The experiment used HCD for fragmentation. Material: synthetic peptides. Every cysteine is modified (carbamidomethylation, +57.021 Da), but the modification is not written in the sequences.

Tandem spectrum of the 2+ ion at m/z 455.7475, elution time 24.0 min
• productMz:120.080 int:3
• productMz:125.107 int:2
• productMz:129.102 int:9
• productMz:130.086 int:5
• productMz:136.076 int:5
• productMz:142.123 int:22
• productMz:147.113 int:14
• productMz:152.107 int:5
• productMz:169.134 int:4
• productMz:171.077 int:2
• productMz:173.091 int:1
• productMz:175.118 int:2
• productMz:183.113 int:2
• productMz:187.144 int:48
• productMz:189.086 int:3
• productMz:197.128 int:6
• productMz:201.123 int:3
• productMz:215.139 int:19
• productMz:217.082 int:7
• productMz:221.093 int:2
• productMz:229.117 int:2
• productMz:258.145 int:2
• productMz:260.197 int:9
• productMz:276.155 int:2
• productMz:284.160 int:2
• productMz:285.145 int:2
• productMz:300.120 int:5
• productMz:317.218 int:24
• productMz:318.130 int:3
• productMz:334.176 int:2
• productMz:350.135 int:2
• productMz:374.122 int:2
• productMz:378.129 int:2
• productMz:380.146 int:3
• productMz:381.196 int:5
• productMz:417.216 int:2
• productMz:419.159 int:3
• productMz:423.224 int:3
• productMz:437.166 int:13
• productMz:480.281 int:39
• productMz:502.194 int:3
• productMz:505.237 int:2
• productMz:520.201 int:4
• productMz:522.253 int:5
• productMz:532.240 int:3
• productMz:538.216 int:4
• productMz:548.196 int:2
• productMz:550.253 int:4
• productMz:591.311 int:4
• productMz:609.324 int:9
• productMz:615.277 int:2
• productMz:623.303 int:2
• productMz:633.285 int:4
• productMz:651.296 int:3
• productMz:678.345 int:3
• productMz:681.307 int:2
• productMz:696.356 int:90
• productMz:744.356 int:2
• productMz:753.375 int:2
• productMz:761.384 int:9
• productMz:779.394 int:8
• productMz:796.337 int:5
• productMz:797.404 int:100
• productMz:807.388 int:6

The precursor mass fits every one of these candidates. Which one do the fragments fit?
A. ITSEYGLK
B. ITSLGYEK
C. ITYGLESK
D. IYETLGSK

ITSEYGLK, choice A. Count of matched b and y ions: 9 for A, 6 for B, 4 for C and 2 for D.

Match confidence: 99%
Fragment annotation: 147.113 = y1, 260.197 = y2, 317.218 = y3, 480.281 = y4, 609.324 = y5, 696.356 = y6, 797.404 = y7, 215.139 = b2, 651.296 = b6, 129.102 = y1-H2O, 130.086 = y1-NH3, 591.311 = y5-H2O, 678.345 = y6-H2O, 779.394 = y7-H2O, 197.128 = b2-H2O, 284.160 = b3-H2O, 633.285 = b6-H2O, 187.144 = a2, 623.303 = a6, 171.077 = TS-H2O internal, 189.086 = TS internal, 217.082 = SE internal, 221.093 = YG internal, 300.120 = TSE-H2O internal, 318.130 = TSE internal, 334.176 = YGL internal, 350.135 = EYG internal, 380.146 = SEY internal, 437.166 = SEYG internal, 136.076 = immonium Y